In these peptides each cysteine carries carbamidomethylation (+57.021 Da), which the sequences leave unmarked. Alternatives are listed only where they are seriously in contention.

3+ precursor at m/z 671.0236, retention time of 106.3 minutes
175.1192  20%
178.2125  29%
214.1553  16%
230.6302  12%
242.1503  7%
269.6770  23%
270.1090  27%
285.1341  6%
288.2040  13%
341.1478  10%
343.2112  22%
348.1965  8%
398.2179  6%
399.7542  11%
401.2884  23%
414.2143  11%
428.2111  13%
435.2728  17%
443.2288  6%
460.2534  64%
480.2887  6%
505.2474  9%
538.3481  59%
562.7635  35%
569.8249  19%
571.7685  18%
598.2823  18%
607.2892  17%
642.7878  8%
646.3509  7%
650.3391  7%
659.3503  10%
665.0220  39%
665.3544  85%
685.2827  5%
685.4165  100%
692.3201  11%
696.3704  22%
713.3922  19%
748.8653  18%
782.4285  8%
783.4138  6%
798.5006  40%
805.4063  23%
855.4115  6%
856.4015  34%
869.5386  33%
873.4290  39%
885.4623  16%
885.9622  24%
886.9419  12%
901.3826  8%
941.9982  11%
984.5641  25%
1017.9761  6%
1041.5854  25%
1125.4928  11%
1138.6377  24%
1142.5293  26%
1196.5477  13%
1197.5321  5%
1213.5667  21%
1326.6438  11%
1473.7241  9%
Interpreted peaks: y1 175.1192 | y2 288.2040 | y3 401.2884 | y4 538.3481 | y4^2+ 269.6770 | y5 685.4165 | y5^2+ 343.2112 | y6 798.5006 | y6^2+ 399.7542 | y7 869.5386 | y7^2+ 435.2728 | y8 984.5641 | y9 1041.5854 | y10 1138.6377 | y10^2+ 569.8249 | y15^2+ 885.4623 | y16^2+ 941.9982 | b2 242.1503 | b6 713.3922 | b7 873.4290 | b10 1142.5293 | b10^2+ 571.7685 | b11 1213.5667 | b11^2+ 607.2892 | b12 1326.6438 | b13 1473.7241 | y13-18^2+ 748.8653 | b6-17 696.3704 | b6-18^2+ 348.1965 | b7-18 855.4115 | b7-17 856.4015 | b7-18^2+ 428.2111 | b9-18^2+ 505.2474 | b10-17 1125.4928 | b10-18^2+ 562.7635 | b11-17 1196.5477 | b11-18^2+ 598.2823 | a2 214.1553 | prec-18^3+ 665.0220 | prec-17^3+ 665.3544 | PGD internal 270.1090 | FH internal 285.1341 | PGDA internal 341.1478 | LFH internal 398.2179 | y15^2+ 13C 885.9622
Possible sequences:
#1 QLVRTDCPGDALFHLLR (99%)
Elemental formula: C88H143N27O25S; Precursor error: +1.0 ppm; Backbone bonds with an ion: 13 of 16; Measured neutral mass: 2010.049 Da; Order not shown by the fragments: V3-D6

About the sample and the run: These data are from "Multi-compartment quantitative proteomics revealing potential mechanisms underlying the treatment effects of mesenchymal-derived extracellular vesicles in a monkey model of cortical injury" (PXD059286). This one is from Macaca mulatta. The sample: material: depleted plasma; health: cortical injury of primary motor cortex; time: 14 days after injury (before second infusion). Cleaved with trypsin. How were the spectra acquired? On Orbitrap Fusion Lumos, using HCD.